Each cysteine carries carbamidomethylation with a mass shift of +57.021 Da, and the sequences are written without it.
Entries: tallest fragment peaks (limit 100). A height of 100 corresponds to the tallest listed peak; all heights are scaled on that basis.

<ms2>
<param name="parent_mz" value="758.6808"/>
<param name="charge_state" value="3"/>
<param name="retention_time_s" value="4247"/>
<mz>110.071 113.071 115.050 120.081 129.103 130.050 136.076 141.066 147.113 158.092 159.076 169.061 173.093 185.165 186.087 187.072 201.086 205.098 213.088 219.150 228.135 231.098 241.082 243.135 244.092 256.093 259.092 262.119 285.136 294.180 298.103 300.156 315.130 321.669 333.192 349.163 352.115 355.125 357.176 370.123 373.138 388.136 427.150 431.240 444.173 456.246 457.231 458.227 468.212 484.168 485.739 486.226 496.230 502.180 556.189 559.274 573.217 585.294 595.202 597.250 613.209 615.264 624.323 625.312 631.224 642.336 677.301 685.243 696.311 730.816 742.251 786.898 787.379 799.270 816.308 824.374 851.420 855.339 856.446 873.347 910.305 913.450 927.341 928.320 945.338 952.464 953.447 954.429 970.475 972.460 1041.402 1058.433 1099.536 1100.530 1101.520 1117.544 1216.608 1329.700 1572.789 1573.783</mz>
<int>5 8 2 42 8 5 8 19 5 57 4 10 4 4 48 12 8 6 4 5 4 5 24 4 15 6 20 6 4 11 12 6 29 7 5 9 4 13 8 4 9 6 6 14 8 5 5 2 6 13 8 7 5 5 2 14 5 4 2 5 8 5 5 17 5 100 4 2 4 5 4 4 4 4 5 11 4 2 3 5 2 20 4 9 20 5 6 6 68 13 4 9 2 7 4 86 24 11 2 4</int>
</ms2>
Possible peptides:
* NAEEEEGGELVFGGVDPNHFK (99%)
Mods: none
Elemental formula: C99H144N26O36
Intensity explained: 80%
Bonds covered: 16 of 20
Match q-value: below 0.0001
Protein's organism: Solanum lycopersicum
Neutral mass: 2273.021 Da
Stretches of unproven order: N1-A2, V15-D16, P17-N18
Explained peaks: [(642.336, "y5"), (1117.544, "y10"), (970.475, "y9"), (158.092, "a2"), (186.087, "b2"), (120.081, "immonium F"), (315.130, "b3"), (1216.608, "y11"), (241.082, "internal-EE-18"), (259.092, "internal-EE"), (945.338, "b9"), (913.450, "y8"), (625.312, "y5-17"), (244.092, "internal-EGG"), (559.274, "y10^2+"), (431.240, "y3"), (298.103, "b3-17"), (187.072, "internal-EG"), (1329.700, "y12"), (294.180, "y2"), (169.061, "b2-17"), (1058.433, "b10"), (373.138, "internal-EEGG"), (349.163, "internal-PNH"), (928.320, "b9-17"), (357.176, "internal-GGEL"), (485.739, "y9^2+"), (444.173, "b4"), (129.103, "y1-18"), (201.086, "internal-AE"), (1100.530, "y10-17"), (321.669, "y5^2+"), (388.136, "internal-EEE"), (205.098, "internal-FG"), (262.119, "internal-FGG"), (300.156, "internal-GEL"), (953.447, "y9-17"), (427.150, "b4-17"), (496.230, "internal-PNHF"), (952.464, "y9-18"), (457.231, "y8^2+"), (573.217, "b5"), (147.113, "y1"), (816.308, "b8"), (231.098, "internal-EE-28"), (110.071, "immonium H"), (927.341, "b9-18"), (1573.783, "y15 13C"), (243.135, "internal-EL"), (786.898, "y15^2+"), (1041.402, "b10-17"), (173.093, "internal-AE-28"), (742.251, "b7-17"), (159.076, "internal-EG-28"), (851.420, "y16^2+"), (799.270, "b8-17"), (285.136, "internal-HF"), (213.088, "internal-DP"), (370.123, "internal-EEE-18"), (856.446, "y7"), (685.243, "b6-17"), (115.050, "internal-GG"), (1099.536, "y10-18"), (1572.789, "y15"), (556.189, "b5-17")]

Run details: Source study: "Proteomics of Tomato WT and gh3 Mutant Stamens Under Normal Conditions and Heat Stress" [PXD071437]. Sample source (organism): Solanum lycopersicum. Proteins were proteolysed with trypsin. Spectra were acquired on Q Exactive.